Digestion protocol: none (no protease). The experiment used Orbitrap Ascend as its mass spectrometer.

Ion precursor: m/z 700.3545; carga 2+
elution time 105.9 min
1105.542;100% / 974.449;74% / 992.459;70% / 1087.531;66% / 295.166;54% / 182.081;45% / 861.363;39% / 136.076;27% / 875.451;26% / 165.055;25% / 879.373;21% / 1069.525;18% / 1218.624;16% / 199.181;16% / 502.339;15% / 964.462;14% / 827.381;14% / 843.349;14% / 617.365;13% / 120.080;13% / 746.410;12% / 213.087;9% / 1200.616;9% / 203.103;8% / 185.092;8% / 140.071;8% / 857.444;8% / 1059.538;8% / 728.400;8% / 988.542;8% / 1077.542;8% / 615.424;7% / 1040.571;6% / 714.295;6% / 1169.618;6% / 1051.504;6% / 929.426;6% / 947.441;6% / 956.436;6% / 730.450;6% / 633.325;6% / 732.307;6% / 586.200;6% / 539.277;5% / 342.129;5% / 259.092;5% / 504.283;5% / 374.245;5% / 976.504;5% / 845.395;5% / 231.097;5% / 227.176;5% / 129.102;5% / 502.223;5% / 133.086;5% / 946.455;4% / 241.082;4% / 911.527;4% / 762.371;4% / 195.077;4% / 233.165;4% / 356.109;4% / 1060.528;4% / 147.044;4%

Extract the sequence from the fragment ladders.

A precursor at m/z 700.3545 with charge 2+ means a neutral mass of 1398.694 Da.

Reading the y ions from the C-terminus, with water plus a proton (19.018) as the start:
y1 182.081: +163.063 = Y
y2 295.166: +113.085 = L/I
y(n) 911.527: +616.361 = a gap (residues unknown)
y(n) 1040.571: +129.044 = E
y(n) 1169.618: +129.047 = E
Subtracting the last y ion from MH+: 230.08 = a gap that fits E + T (order open)

b-ion series, N-terminus onward, starting at 1.007 (a proton):
b2 231.097: +230.090 = a gap that fits E + T, or M + V (order open)
b(n) 732.307: +501.210 = a gap (residues unknown)
b(n) 879.373: +147.066 = F
b(n) 992.459: +113.086 = L/I
b(n) 1105.542: +113.083 = L/I
b(n) 1218.624: +113.082 = L/I
Beyond the last b ion, up to the whole peptide (MH+, less water): 163.07 = Y

From b 732.307, y 911.527 and the neutral mass: 243.12 = a gap that fits D + K, or R + S (order open)

Partial sequence: <230.090>EE<243.12>FLLLY. Read L as L or I.

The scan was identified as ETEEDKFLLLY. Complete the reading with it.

Gap 230.090 -> ET (230.090)
Gap 243.12 -> DK (243.122)
Peptide mass: 1398.692 Da (calculated).

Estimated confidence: very strong
Identified fragments: imm F = 120.080, imm Y = 136.076, y1 = 182.081, int LL-CO = 199.181, a2 = 203.103, b2-H2O = 213.087, int LL = 227.176, b2 = 231.097, int EE-H2O = 241.082, int EE = 259.092, y2 = 295.166, b3-H2O = 342.129, int FLL = 374.245, int KFLL = 502.339, int DKFL = 504.283, b5-H2O = 586.200, b6-H2O = 714.295, b6 = 732.307, b7-H2O = 861.363, b7 = 879.373, y7 = 911.527, a8 = 964.462, b8-H2O = 974.449, b8 = 992.459, y8 = 1040.571, a9 = 1077.542, b9-H2O = 1087.531, b9 = 1105.542, y9 = 1169.618, b10-H2O = 1200.616, b10 = 1218.624